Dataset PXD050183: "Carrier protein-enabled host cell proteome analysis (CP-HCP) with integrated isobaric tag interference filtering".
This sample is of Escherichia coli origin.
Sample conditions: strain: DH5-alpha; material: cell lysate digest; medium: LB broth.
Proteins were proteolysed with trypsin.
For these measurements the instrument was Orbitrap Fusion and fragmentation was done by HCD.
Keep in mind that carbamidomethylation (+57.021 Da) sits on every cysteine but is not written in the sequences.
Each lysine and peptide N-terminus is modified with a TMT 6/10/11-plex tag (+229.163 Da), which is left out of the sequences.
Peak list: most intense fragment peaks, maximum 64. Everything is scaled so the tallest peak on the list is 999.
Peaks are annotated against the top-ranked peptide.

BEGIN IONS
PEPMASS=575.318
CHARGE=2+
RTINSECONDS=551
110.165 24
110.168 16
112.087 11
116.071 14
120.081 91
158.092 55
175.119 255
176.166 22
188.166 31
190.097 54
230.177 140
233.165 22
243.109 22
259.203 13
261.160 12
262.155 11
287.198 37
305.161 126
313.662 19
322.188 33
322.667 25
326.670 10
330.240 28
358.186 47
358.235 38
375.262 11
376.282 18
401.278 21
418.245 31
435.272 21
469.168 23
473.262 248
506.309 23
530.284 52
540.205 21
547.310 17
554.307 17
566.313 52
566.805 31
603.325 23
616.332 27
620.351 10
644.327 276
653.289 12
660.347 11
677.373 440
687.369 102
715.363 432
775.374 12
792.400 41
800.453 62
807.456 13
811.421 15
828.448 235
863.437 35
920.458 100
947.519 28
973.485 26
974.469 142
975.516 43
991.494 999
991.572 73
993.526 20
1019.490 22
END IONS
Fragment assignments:
- immonium R-NH3, 112.087
- immonium F, 120.081
- y1-NH3+, 158.092
- y1+, 175.119
- int. LF-CO, 233.165
- int. GNA, 243.109
- int. LF, 261.160
- y2-NH3+, 305.161
- y2+, 322.188
- y3-NH3+, 418.245
- y3+, 435.272
- y4+, 506.309
- parent-H2O++, 566.313
- parent-NH3++, 566.805
- y5-NH3+, 603.325
- y5+, 620.351
- b5+, 644.327
- y6-NH3+, 660.347
- y6+, 677.373
- b6+, 715.363
- y7-NH3+, 775.374
- y7+, 792.400
- b7-NH3+, 811.421
- b7+, 828.448
- y8+, 863.437
- a8+, 947.519
- b8+, 975.516
What it could be:
- GADGNALFR, 0.99
Modifications: only the fixed ones | Calculated monoisotopic mass: 1148.6141 Da | Bonds covered: 8 of 8 | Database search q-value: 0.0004 | Protein match: Succinate--CoA ligase [ADP-forming] subunit beta (sucC, P0A838) | Location: 217-225 | Species: Escherichia coli | Cleavage: one end was not made by the enzyme